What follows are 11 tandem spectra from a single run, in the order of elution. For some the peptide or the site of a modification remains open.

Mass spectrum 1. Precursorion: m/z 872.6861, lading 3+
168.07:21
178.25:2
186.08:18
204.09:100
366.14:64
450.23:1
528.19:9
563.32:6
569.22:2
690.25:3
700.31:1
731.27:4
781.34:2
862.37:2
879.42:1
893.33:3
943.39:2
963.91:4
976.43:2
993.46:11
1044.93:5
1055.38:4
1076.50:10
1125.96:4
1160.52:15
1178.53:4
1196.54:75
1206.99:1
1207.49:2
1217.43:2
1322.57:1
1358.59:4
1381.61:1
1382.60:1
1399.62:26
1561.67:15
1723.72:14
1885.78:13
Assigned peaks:
HexNAc-2H2O: 168.07
HexNAc-H2O: 186.08
HexNAc: 204.09
HexHexNAc: 366.14
y_4: 450.23
Hex2HexNAc: 528.19
y_5: 563.32
Y2^2+: 700.31
Y3^2+: 781.34
Y4^2+: 862.37
y_8: 879.42
Y5^2+: 943.39
Y0: 993.46
Y1: 1196.54
Y2: 1399.62
Y3: 1561.67
Y4: 1723.72
Y5: 1885.78
Call: N[Glycan:HexNAc4Hex5]NSDISSTR
Assignment confidence: 90%
Elemental formula: C99H166N18O63 | Mass error: +1.0 ppm | From protein: Immunoglobulin heavy constant mu (IGHM, P01871) | Neutral mass: 2615.036 Da

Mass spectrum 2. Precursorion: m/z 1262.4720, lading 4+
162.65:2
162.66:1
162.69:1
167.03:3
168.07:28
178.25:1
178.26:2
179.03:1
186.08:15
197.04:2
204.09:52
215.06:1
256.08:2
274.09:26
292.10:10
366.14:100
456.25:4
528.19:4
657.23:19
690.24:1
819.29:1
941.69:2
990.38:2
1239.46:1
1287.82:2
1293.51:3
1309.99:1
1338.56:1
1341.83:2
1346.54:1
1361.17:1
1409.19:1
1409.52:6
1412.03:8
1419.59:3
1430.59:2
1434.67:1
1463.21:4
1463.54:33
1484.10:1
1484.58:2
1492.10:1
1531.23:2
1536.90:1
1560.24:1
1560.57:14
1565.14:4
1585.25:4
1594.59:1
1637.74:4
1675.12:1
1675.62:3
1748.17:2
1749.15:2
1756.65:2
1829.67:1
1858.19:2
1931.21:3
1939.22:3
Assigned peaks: none made
Call: no peptide assigned
Neutral mass: 5045.859 Da

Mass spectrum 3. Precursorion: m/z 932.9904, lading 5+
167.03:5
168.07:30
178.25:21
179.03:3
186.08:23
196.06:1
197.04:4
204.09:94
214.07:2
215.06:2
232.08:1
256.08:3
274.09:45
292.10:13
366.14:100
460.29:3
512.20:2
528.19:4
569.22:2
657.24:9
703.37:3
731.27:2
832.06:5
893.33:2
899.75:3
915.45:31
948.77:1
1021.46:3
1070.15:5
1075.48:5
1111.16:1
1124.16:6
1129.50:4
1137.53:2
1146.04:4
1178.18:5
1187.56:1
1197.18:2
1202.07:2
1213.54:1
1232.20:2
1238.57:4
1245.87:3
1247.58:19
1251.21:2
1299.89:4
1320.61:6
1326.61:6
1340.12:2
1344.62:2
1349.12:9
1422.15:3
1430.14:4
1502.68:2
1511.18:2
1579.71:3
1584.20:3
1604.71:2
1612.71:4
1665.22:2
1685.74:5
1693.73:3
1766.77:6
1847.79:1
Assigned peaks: none made
Call: not identified
Neutral mass: 4659.916 Da

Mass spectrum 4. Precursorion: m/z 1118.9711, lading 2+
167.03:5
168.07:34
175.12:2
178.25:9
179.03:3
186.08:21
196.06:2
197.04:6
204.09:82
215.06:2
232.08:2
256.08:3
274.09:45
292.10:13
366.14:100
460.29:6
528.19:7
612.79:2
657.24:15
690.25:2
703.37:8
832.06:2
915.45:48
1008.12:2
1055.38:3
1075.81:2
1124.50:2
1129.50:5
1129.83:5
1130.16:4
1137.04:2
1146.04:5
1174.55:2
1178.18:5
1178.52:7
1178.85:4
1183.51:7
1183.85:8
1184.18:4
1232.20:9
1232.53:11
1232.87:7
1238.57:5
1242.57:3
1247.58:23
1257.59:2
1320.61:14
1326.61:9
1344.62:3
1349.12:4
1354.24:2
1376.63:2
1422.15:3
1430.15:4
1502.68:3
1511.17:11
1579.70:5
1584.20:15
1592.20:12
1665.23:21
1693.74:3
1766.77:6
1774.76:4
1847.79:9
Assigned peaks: none made
Call: none found
Neutral mass: 2235.928 Da

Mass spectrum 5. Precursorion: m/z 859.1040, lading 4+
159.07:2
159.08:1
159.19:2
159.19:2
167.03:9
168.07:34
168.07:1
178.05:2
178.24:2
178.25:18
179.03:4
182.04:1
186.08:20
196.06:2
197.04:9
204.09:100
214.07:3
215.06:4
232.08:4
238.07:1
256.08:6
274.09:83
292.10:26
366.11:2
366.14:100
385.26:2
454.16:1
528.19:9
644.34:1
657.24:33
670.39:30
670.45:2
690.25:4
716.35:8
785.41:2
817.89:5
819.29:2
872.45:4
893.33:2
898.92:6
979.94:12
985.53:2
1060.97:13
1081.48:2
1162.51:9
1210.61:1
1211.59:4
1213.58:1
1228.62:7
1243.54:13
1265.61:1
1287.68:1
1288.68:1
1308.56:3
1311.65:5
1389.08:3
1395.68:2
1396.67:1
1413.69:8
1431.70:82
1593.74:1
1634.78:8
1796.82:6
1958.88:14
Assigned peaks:
HexNAc-2H2O: 168.07
HexNAc-H2O: 186.08
HexNAc: 204.09
NeuAc-H2O: 274.09
NeuAc: 292.10
HexHexNAc: 366.14
y_3: 385.26
Hex2HexNAc: 528.19
HexHexNAcNeuAc: 657.24
y_6: 670.39
Y1^2+: 716.35
y_7: 785.41
Y2^2+: 817.89
y_8: 872.45
Y3^2+: 898.92
Y4^2+: 979.94
y_9: 985.53
Y5^2+: 1060.97
Y0: 1228.62
Y1: 1431.70
Y2: 1634.78
Y3: 1796.82
Y4: 1958.88
Call: EN[Glycan:HexNAc4Hex5NeuAc2]ISDPTSPLR
Assignment confidence: 90%
Elemental formula: C135H221N21O81 | Mass error: +1.4 ppm | From protein: Immunoglobulin J chain (JCHAIN, P01591) | Neutral mass: 3432.387 Da

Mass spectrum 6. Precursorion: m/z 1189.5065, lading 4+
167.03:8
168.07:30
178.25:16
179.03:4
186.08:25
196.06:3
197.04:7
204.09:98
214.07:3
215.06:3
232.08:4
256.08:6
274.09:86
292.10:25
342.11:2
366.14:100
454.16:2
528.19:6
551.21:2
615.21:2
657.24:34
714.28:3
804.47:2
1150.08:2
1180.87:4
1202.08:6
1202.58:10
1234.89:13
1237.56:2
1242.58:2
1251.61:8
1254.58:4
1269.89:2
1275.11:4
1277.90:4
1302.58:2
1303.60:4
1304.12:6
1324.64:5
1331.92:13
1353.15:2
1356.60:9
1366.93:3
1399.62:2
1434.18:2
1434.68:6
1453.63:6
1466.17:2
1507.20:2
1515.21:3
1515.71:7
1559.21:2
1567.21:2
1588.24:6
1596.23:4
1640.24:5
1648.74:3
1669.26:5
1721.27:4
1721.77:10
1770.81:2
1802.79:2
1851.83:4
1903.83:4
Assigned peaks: none made
Call: no peptide assigned
Neutral mass: 4753.997 Da

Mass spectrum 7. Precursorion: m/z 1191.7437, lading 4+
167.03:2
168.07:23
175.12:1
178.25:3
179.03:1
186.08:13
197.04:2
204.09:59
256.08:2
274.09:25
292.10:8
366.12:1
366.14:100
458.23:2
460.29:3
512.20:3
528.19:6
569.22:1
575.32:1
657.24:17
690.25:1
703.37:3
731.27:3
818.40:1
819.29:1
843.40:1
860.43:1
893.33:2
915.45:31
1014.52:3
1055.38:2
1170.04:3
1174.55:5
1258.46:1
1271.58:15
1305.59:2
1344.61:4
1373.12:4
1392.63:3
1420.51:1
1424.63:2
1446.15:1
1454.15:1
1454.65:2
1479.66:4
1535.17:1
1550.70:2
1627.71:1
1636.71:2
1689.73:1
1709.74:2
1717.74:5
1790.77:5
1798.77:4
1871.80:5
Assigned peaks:
HexNAc-2H2O: 168.07
y_1: 175.12
HexNAc-H2O: 186.08
HexNAc: 204.09
NeuAc-H2O: 274.09
NeuAc: 292.10
HexHexNAc: 366.14
y_8^2+: 458.23
y_4: 460.29
HexHexNAcFuc: 512.20
Hex2HexNAc: 528.19
y_5: 575.32
HexHexNAcNeuAc: 657.24
y_6: 703.37
y_7: 818.40
b_8-NH3: 843.40
b_8: 860.43
y_8: 915.45
y_9: 1014.52
Y0^2+: 1170.04
y_10: 1174.55
Y1^2+: 1271.58
y_11: 1305.59
Y1+Fuc^2+: 1344.61
Y2^2+: 1373.12
y_12: 1392.63
b_13: 1424.63
Y2+Fuc^2+: 1446.15
Y3^2+: 1454.15
Y3^2+ isotope: 1454.65
y_13: 1479.66
Y4^2+: 1535.17
y_14: 1550.70
b_15: 1636.71
Call: GLTFQQN[Glycan:HexNAc5Hex6Fuc1NeuAc1]ASSMC[Carbamidomethyl]VPDQDTAIR
Assignment confidence: 90%
Elemental formula: C189H307N35O102S2 | Mass error: +2.2 ppm | Neutral mass: 4762.946 Da

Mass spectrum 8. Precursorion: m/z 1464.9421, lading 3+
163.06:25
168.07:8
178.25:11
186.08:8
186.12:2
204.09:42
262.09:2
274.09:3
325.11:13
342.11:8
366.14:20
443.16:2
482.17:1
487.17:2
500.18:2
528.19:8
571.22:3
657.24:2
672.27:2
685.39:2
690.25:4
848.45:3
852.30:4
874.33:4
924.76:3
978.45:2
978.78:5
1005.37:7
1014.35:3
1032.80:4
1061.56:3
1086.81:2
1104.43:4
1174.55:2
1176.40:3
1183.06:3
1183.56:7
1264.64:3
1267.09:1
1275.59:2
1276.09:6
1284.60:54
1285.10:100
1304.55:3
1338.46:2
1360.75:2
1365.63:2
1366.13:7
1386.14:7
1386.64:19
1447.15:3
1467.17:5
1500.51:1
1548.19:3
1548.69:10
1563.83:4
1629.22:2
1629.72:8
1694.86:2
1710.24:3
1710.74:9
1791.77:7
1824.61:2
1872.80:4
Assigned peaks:
HexNAc-2H2O: 168.07
HexNAc-H2O: 186.08
GK internal: 186.12
HexNAc: 204.09
TC[Carbamidomethyl] internal: 262.09
NeuAc-H2O: 274.09
y_2: 342.11
HexHexNAc: 366.14
y_3: 443.16
y_4-H2O: 482.17
y_4: 500.18
Hex2HexNAc: 528.19
y_5: 571.22
HexHexNAcNeuAc: 657.24
y_6: 672.27
b_7: 685.39
b_8: 848.45
y_8: 874.33
Y3^3+: 978.45
Y3^3+ isotope: 978.78
y_9: 1005.37
b_10: 1061.56
y_10: 1104.43
Y0^2+: 1183.06
Y0^2+ isotope: 1183.56
Y1^2+: 1284.60
Y1^2+ isotope: 1285.10
y_12: 1304.55
b_13: 1360.75
Y2^2+: 1386.14
Y2^2+ isotope: 1386.64
Y3^2+: 1467.17
Y4^2+: 1548.19
Y4^2+ isotope: 1548.69
Y5^2+: 1629.22
Call: STGKPTLYNVSLVMSDTAGTC[Carbamidomethyl]Y plus an N-glycan near 2028 Da; its composition is open
Assignment confidence: 90%
Neutral mass: 4391.804 Da

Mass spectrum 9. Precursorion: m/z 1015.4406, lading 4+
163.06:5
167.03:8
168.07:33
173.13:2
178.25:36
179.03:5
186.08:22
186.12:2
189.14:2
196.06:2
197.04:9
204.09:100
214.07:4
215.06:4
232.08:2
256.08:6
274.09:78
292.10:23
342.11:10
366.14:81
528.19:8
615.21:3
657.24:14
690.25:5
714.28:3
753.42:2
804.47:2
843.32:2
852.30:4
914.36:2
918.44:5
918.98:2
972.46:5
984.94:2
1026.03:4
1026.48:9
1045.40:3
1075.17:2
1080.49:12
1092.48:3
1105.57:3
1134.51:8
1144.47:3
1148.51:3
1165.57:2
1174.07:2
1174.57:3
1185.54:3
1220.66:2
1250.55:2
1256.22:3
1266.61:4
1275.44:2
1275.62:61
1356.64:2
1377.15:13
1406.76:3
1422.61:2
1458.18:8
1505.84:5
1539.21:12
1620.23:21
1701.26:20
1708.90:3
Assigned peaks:
HexNAc-2H2O: 168.07
HexNAc-H2O: 186.08
GK internal: 186.12
HexNAc: 204.09
NeuAc-H2O: 274.09
NeuAc: 292.10
y_2: 342.11
HexHexNAc: 366.14
Hex2HexNAc: 528.19
y_5: 615.21
HexHexNAcNeuAc: 657.24
y_6: 714.28
b_8: 804.47
y_7: 843.32
y_8: 914.36
Y2^3+: 918.44
Y3^3+: 972.46
Y4^3+: 1026.48
y_9: 1045.40
Y5^3+: 1080.49
y_10: 1144.47
Y0^2+: 1174.07
Y0^2+ isotope: 1174.57
Y1^2+: 1275.62
Y2^2+: 1377.15
Y3^2+: 1458.18
Y4^2+: 1539.21
Y5^2+: 1620.23
Call: LAGKPTHVN[Glycan:HexNAc3Hex5NeuAc1]VSVVMAEVDGTC[Carbamidomethyl]Y selected as M+1
Assignment confidence: 90%
Elemental formula: C166H269N31O81S2 | From protein: Isoform 1 of Immunoglobulin heavy constant alpha 1 (IGHA1, P01876-1) | Neutral mass: 4057.733 Da (M+1 peak)

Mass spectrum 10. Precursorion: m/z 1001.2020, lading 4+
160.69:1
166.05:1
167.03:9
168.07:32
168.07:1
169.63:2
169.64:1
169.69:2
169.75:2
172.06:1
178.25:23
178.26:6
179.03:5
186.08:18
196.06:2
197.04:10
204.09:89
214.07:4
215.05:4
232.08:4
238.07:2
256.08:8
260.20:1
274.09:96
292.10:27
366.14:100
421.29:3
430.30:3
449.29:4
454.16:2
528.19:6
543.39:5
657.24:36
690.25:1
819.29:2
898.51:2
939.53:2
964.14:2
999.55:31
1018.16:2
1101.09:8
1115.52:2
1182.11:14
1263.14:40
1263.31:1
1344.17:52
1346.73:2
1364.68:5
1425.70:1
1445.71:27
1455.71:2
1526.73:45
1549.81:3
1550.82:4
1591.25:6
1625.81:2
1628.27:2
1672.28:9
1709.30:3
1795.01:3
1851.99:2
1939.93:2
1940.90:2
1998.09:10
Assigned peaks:
HexNAc-2H2O: 168.07
HexNAc-H2O: 186.08
HexNAc: 204.09
y_2: 260.20
NeuAc-H2O: 274.09
NeuAc: 292.10
HexHexNAc: 366.14
a_4: 421.29
y_4: 430.30
b_4: 449.29
Hex2HexNAc: 528.19
y_5: 543.39
HexHexNAcNeuAc: 657.24
Y1^2+: 999.55
Y2^2+: 1101.09
Y3^2+: 1182.11
Y4^2+: 1263.14
Y5^2+: 1344.17
y_12: 1346.73
Y0: 1795.01
Y1: 1998.09
Call: VVLHPN[Glycan:HexNAc4Hex5NeuAc2]YSQVDIGLIK selected as M+2
Assignment confidence: 90%
Elemental formula: C167H271N27O84 | From protein: Haptoglobin (HP, P00738) | Neutral mass: 4000.779 Da (M+2 peak)

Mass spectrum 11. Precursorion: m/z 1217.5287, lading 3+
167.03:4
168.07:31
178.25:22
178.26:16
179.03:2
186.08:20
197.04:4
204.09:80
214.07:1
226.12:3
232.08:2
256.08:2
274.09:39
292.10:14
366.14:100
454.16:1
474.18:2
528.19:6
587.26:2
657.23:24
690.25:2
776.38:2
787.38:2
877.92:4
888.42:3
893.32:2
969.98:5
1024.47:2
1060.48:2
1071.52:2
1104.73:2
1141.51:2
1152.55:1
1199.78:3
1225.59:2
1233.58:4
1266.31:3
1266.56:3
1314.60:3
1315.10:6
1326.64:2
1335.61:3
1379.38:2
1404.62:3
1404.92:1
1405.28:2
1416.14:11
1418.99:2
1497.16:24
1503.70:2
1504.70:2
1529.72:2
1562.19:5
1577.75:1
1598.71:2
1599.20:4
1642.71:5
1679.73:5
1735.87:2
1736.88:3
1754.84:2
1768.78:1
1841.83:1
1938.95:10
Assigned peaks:
HexNAc-2H2O: 168.07
HexNAc-H2O: 186.08
HexNAc: 204.09
PQ internal: 226.12
NeuAc-H2O: 274.09
NeuAc: 292.10
HexHexNAc: 366.14
y_4: 474.18
Hex2HexNAc: 528.19
y_5: 587.26
HexHexNAcNeuAc: 657.23
y_14^2+: 776.38
y_7: 787.38
y_8: 888.42
Y1^2+: 969.98
Y2^2+: 1071.52
Y3^2+: 1152.55
Y4^2+: 1233.58
Y5^2+: 1314.60
Y5^2+ isotope: 1315.10
y_12: 1326.64
Y0: 1735.87
Y0 isotope: 1736.88
Y1: 1938.95
Call: ALPQPQN[Glycan:HexNAc4Hex5NeuAc1]VTSLLGC[Carbamidomethyl]TH selected as M+1
Assignment confidence: 90%
Elemental formula: C147H241N27O77S | From protein: Hemopexin (HPX, P02790) | Neutral mass: 3649.564 Da (M+1 peak)

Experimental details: Derived from Homo sapiens. Protein cleavage by trypsin. MS/MS on Orbitrap Fusion Lumos, fragmentation by HCD.